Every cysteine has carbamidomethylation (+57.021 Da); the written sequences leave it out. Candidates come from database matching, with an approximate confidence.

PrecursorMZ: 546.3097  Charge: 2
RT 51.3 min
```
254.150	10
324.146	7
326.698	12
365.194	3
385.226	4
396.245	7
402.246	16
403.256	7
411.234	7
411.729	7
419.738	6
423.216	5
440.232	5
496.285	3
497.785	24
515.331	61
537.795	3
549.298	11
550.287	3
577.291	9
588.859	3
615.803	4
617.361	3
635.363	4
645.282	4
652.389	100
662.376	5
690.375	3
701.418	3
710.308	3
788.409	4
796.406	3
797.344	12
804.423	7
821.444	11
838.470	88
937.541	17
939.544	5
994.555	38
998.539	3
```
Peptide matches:
* PGVWHLNLR	near certain
Mods: none | Elemental formula: C51H78N16O11 | Monoisotopic mass: 1090.6036 Da | Precursor error: +1.1 ppm | Matched intensity: 85% | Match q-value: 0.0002
Identified fragments: 254.15 [b3+]; 324.15 [int(WH)]; 326.70 [y5++]; 365.19 [int(HLN)]; 385.23 [y3-NH3+]; 402.25 [y3+]; 419.74 [y6++]; 423.22 [int(VWH)]; 440.23 [b4+]; 497.79 [y8++]; 515.33 [y4+]; 537.80 [precursor-NH3++]; 549.30 [a5+]; 577.29 [b5+]; 635.36 [y5-NH3+]; 652.39 [y5+]; 662.38 [a6+]; 690.38 [b6+]; 804.42 [b7+]; 821.44 [y6-NH3+]; 838.47 [y6+]; 937.54 [y7+]; 994.56 [y8+]

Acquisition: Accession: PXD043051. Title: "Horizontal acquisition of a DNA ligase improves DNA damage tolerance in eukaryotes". Organism: Adineta vaga. Proteins were proteolysed with trypsin. The measurements were made on timsTOF Pro.